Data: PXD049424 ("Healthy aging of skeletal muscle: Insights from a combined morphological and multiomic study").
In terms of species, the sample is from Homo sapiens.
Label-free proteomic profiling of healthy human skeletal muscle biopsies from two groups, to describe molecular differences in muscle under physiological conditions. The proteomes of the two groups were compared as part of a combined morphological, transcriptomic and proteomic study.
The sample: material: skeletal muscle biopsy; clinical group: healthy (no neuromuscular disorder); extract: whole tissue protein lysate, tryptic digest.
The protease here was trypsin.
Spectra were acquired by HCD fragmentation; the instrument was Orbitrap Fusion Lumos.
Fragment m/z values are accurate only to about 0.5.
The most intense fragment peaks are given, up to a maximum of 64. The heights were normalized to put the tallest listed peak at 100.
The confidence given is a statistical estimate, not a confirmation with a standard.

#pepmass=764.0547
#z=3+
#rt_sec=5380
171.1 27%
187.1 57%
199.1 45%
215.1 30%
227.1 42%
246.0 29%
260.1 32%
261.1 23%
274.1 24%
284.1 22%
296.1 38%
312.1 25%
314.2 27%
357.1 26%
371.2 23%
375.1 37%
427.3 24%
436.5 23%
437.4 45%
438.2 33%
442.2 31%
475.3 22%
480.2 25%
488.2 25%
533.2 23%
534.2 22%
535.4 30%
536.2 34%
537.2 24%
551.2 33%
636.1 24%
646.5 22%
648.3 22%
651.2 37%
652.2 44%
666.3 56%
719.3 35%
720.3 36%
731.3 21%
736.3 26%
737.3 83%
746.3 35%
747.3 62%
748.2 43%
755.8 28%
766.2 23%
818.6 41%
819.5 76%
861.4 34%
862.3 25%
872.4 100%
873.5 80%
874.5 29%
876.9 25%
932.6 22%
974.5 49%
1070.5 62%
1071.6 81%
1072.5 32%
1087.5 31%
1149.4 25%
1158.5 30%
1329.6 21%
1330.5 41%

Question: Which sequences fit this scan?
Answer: TLC[Carbamidomethyl]LTC[Carbamidomethyl]IVSGDPTPEISWLK
How sure: 99%
Not ruled out: n/a

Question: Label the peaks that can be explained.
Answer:
  187.1 a2
  215.1 b2
  260.1 y2
  357.1 b3-H2O
  375.1 b3
  488.2 b4
  533.2 y4
  646.5 y5
  731.3 b6-H2O
  872.4 y7
  1070.5 y9
  1329.6 y12